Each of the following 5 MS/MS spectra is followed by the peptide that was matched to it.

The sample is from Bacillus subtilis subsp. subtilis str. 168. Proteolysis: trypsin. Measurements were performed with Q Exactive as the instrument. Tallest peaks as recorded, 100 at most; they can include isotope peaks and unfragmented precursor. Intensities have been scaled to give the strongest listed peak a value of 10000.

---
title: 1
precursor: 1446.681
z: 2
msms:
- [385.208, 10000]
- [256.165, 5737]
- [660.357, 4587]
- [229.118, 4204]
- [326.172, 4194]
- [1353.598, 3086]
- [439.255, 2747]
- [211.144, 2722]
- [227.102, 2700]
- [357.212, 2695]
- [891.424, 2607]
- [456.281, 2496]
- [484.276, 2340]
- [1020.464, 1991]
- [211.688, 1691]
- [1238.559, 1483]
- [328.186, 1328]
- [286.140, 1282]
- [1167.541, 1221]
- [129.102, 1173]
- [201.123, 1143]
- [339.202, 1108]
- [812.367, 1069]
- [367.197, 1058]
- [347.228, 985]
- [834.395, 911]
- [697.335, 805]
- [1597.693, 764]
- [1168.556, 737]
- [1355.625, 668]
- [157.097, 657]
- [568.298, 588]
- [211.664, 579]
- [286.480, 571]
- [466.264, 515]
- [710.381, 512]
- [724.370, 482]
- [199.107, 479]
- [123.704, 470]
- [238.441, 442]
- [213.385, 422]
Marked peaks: {"347.23": "y3", "660.36": "y6", "834.40": "y7", "891.42": "y8", "1020.46": "y9", "1167.54": "y10", "1238.56": "y11", "1353.60": "y12", "157.10": "b2", "256.17": "b3", "385.21": "b4", "484.28": "b5", "710.38": "b7", "367.20": "b4-18", "466.26": "b5-18", "129.10": "a2", "357.21": "a4", "456.28": "a5", "199.11": "internal PT", "201.12": "internal SI", "227.10": "internal PE", "229.12": "internal VE", "326.17": "internal EVP", "328.19": "internal VVE", "439.26": "internal PEVL", "568.30": "internal PEVLE", "697.34": "internal PEVLEE"}
Candidate: GVVEVPEVLEEDMIDAFEGC[+71.0371]PTDSIK
Est. probability: 0.90
Source protein: Ferredoxin (fer, P50727)

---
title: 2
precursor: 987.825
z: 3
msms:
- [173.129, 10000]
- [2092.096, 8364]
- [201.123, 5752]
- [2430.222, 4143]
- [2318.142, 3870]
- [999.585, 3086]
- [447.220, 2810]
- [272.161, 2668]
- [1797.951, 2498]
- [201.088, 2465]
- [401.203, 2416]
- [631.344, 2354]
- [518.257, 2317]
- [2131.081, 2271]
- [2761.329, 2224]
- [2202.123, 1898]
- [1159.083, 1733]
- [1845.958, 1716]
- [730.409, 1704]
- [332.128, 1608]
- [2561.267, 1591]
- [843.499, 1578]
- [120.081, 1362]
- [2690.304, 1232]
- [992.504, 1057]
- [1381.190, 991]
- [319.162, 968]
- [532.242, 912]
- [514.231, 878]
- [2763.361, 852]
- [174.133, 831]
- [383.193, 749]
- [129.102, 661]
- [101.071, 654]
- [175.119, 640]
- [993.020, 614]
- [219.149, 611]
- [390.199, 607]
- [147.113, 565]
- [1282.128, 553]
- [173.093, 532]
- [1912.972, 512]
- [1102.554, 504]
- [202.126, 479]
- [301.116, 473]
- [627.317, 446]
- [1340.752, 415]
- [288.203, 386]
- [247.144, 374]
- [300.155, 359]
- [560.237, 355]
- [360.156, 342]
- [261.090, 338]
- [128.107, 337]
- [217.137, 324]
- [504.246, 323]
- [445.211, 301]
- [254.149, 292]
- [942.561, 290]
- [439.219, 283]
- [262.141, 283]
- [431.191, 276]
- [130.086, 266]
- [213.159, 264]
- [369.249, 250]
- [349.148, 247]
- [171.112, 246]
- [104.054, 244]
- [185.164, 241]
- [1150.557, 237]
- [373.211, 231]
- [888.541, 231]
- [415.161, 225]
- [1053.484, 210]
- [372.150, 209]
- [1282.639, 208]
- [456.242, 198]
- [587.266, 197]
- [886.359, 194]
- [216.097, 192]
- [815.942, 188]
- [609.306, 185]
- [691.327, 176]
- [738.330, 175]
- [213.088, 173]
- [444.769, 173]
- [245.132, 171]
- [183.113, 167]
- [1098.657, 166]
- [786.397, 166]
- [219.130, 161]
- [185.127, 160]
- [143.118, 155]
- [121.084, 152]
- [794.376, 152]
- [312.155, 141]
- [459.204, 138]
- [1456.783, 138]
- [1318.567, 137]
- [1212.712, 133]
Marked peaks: {"147.11": "y1", "262.14": "y2", "319.16": "y3", "390.20": "y4", "447.22": "y5", "518.26": "y6", "631.34": "y7", "730.41": "y8", "843.50": "y9", "942.56": "y10", "999.59": "y11", "1098.66": "y12", "1212.71": "y13", "1340.75": "y14", "1797.95": "y18", "1912.97": "y19", "992.50": "y20(2+)", "2131.08": "y21", "2202.12": "y22", "1159.08": "y23(2+)", "2430.22": "y24", "2561.27": "y25", "2690.30": "y26", "2761.33": "y27", "1381.19": "y27(2+)", "201.12": "b2", "272.16": "b3", "401.20": "b4", "532.24": "b5", "129.10": "y1-18", "130.09": "y1-17", "1150.56": "y23-17(2+)", "183.11": "b2-18", "254.15": "b3-18", "383.19": "b4-18", "514.23": "b5-18", "627.32": "b6-18", "173.13": "a2", "373.21": "a4", "504.25": "a5", "143.12": "internal VA-28", "171.11": "internal VA", "173.09": "internal AE-28", "185.13": "internal LA", "185.16": "internal VI-28", "201.09": "internal AE", "213.16": "internal VI", "217.14": "internal MI-28", "245.13": "internal MI", "261.09": "internal EM", "300.16": "internal VAE", "301.12": "internal GAGD", "332.13": "internal AEM", "360.16": "internal MID", "369.25": "internal VGVI", "445.21": "internal AEMI", "101.07": "immonium Q", "104.05": "immonium M", "120.08": "immonium F", "121.08": "immonium F+i", "174.13": "a2+i", "202.13": "b2+i"}
Candidate: TVAEMIDAFADARDDQNVGVIVLAGAGDK
Est. probability: 0.99
Matched intensity: 76%
Backbone bonds with an ion: 24 of 28
Source protein: 1,4-dihydroxy-2-naphthoyl-CoA synthase (menB, P23966)
Stretches of unproven order: T1-V2, A12-D15

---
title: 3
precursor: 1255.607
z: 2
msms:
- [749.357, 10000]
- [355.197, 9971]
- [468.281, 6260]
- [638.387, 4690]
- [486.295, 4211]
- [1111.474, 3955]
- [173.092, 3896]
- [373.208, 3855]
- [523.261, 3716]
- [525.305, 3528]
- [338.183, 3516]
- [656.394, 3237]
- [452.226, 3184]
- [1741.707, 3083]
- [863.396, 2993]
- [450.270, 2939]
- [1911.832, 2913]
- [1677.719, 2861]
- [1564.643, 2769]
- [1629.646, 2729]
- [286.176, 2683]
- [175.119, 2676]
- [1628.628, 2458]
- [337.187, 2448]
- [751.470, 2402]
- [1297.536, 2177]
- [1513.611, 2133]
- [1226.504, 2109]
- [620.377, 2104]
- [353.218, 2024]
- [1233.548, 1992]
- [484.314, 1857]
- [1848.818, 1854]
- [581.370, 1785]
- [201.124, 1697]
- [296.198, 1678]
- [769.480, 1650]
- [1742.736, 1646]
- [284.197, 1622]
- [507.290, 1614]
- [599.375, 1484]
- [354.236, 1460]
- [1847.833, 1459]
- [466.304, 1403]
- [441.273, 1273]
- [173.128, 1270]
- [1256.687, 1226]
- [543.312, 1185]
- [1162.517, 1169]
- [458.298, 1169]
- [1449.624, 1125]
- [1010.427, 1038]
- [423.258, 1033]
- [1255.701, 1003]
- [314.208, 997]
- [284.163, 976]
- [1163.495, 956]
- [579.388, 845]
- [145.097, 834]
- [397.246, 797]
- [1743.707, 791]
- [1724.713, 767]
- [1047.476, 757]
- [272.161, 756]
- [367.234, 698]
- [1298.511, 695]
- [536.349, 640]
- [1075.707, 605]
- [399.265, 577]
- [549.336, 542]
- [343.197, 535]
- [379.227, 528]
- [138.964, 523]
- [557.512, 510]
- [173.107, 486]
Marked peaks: {"175.12": "y1", "338.18": "y2", "452.23": "y3", "523.26": "y4", "749.36": "y6", "863.40": "y7", "1010.43": "y8", "1111.47": "y9", "1226.50": "y10", "1297.54": "y11", "1513.61": "y13", "1628.63": "y14", "1741.71": "y15", "1911.83": "y17", "173.09": "b2", "286.18": "b3", "373.21": "b4", "486.30": "b5", "599.38": "b6", "656.39": "b7", "769.48": "b8", "1047.48": "y9-64", "1233.55": "y11-64", "1449.62": "y13-64", "1564.64": "y14-64", "1677.72": "y15-64", "1724.71": "y15-17", "1847.83": "y17-64", "355.20": "b4-18", "468.28": "b5-18", "581.37": "b6-18", "638.39": "b7-18", "751.47": "b8-18", "145.10": "a2", "458.30": "a5", "173.13": "internal IS-28", "201.12": "internal IS", "272.16": "internal AIS", "284.20": "internal LLG", "296.20": "internal ISL-18", "314.21": "internal ISL"}
Candidate: TAISLLGLLDSEADTM[Oxidation]NPEANYR
Est. probability: 0.99
Matched intensity: 72%
Backbone bonds with an ion: 19 of 22
Source protein: Citrate synthase 2 (citZ, P39120)
Stretches of unproven order: T1-A2, S11-E12, P18-E19

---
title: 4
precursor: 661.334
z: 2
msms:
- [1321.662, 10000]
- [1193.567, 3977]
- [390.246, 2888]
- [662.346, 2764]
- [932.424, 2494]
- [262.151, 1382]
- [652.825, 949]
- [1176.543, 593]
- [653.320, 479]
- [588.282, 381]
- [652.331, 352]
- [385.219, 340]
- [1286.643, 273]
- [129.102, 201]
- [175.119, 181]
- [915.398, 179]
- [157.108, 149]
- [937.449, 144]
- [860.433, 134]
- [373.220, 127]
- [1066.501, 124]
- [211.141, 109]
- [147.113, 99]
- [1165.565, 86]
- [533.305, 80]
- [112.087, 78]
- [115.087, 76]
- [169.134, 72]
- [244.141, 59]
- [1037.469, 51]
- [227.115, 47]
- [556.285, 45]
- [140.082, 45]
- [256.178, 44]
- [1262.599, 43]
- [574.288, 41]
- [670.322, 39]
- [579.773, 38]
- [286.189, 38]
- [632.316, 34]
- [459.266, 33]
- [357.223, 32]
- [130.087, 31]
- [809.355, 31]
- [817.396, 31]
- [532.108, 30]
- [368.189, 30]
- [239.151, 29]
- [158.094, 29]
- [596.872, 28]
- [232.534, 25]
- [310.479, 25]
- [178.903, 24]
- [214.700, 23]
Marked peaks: {"147.11": "y1", "390.25": "y3", "937.45": "y8", "1066.50": "y9", "1165.57": "y10", "256.18": "b2", "385.22": "b3", "556.29": "b5", "670.32": "b6", "817.40": "b7", "932.42": "b8", "588.28": "b10(2+)", "129.10": "y1-18", "130.09": "y1-17", "286.19": "y2-17", "373.22": "y3-17", "239.15": "b2-17", "368.19": "b3-17", "915.40": "b8-17", "579.77": "b10-17(2+)", "357.22": "a3", "652.83": "precursor-17(2+)", "1321.66": "precursor", "112.09": "immonium R-17", "653.32": "precursor-17(2+)+i"}
Candidate: RVEGNNFDSRK
Est. probability: 0.99
Matched intensity: 64%
Backbone bonds with an ion: 8 of 10
Source protein: Protein translocase subunit SecA (secA, P28366)
Stretches of unproven order: G4-N5, S9-R10

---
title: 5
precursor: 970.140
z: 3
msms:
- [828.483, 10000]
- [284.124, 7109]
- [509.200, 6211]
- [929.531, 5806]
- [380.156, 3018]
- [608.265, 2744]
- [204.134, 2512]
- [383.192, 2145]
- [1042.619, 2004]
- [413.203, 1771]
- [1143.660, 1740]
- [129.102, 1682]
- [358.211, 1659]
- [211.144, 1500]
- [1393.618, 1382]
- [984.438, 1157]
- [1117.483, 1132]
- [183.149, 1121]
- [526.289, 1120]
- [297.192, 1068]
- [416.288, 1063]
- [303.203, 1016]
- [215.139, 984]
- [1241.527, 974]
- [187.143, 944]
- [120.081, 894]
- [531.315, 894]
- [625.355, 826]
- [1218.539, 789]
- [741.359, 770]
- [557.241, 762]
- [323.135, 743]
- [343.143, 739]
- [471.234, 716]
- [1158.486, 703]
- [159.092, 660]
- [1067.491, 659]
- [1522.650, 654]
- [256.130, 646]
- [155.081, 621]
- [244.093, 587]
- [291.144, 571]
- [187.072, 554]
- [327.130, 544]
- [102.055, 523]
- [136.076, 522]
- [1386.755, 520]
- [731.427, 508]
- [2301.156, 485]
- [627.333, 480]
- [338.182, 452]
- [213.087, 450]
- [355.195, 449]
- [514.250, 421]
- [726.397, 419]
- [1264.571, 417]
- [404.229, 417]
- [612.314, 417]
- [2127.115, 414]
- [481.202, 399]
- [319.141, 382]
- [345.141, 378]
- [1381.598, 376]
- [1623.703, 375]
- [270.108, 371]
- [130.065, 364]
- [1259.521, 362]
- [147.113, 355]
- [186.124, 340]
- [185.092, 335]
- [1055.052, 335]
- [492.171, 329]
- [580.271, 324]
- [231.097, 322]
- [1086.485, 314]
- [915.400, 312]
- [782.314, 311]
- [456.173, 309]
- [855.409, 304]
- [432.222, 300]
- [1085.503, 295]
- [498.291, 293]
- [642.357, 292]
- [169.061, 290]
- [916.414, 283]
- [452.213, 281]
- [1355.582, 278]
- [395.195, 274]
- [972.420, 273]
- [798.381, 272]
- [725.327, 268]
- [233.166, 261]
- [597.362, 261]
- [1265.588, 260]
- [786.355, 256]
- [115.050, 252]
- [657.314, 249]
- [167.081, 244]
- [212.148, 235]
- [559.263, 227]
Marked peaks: {"147.11": "y1", "204.13": "y2", "303.20": "y3", "416.29": "y4", "531.32": "y5", "731.43": "y7", "828.48": "y8", "929.53": "y9", "1042.62": "y10", "1143.66": "y11", "1386.76": "y14", "2127.12": "y20", "2301.16": "y21", "323.14": "b3", "380.16": "b4", "509.20": "b5", "608.27": "b6", "782.31": "b7", "1264.57": "b11", "1393.62": "b12", "1522.65": "b13", "129.10": "y1-18", "186.12": "y2-18", "1055.05": "y20-18(2+)", "492.17": "b5-17", "481.20": "a5", "580.27": "a6", "115.05": "internal GG", "155.08": "internal PG", "167.08": "internal PS-18", "169.06": "internal GE-18", "185.09": "internal PS", "187.07": "internal GE", "187.14": "internal TL-28", "213.09": "internal ET-18", "215.14": "internal TL", "231.10": "internal ET", "244.09": "internal EGG", "284.12": "internal PGE", "297.19": "internal PAK", "343.14": "internal C[+71.0371]PA", "345.14": "internal GGET", "383.19": "internal PGEV", "413.20": "internal PSLD", "526.29": "internal PSLDL", "557.24": "internal PGEVC[+71.0371]", "612.31": "internal PAKWE", "625.36": "internal PSLDLV", "741.36": "internal PAKWEE", "102.06": "immonium E", "159.09": "immonium W"}
Candidate: [-17.0265]-QNPGEVC[+71.0371]PAKWEEGGETLTPSLDLVGK
Est. probability: 0.90
Source protein: Alkyl hydroperoxide reductase C (ahpC, P80239)